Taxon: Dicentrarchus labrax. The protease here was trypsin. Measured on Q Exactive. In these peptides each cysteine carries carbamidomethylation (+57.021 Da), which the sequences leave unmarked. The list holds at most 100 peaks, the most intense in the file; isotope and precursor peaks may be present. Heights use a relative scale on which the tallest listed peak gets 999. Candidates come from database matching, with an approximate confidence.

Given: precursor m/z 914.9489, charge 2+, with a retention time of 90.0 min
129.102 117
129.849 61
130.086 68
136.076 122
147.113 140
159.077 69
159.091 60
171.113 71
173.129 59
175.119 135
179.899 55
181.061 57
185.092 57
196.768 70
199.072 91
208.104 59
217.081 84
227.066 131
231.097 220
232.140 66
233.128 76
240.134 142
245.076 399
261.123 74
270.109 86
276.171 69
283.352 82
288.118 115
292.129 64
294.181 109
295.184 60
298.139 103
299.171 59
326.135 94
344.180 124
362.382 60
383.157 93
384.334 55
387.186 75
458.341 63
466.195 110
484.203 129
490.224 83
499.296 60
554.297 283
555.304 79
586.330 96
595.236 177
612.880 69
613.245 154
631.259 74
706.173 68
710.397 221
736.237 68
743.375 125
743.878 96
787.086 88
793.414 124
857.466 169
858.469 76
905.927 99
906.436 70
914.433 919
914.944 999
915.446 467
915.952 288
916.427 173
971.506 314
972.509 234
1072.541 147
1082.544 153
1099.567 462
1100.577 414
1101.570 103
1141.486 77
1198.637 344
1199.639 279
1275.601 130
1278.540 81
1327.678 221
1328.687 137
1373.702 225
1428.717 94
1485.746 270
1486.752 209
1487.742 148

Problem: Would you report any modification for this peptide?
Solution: No.

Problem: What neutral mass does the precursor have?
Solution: Applying (m/z − 1.00728) × 2 yields 1827.883 Da.

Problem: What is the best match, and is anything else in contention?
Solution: EDVGTEVQNFRPYFK 0.99

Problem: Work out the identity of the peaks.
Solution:
y1-H2O+	129.10
y1-NH3+	130.09
immonium Y	136.08
y1+	147.11
internal-GT	159.08
a2+	217.08
b2-H2O+	227.07
internal-TE	231.10
internal-PY-CO	233.13
b2+	245.08
internal-PY	261.12
internal-GTE-H2O	270.11
y2-H2O+	276.17
internal-GTE	288.12
y2+	294.18
b3-H2O+	326.14
b4-H2O+	383.16
internal-VGTE	387.19
b5-H2O+	484.20
y4+	554.30
y4+ isotope	555.30
b6-H2O+	613.25
b6+	631.26
y5+	710.40
y12++	743.38
y12++ isotope	743.88
y6+	857.47
y6+ isotope	858.47
prec++	914.94
prec++ isotope	915.45
prec++ 2nd isotope	915.95
y7+	971.51
y7+ isotope	972.51
y8-NH3+	1082.54
y8+	1099.57
y8+ isotope	1100.58
y9+	1198.64
y9+ isotope	1199.64
b11+	1275.60
y10+	1327.68
y10+ isotope	1328.69
y11+	1428.72
y12+	1485.75
y12+ isotope	1486.75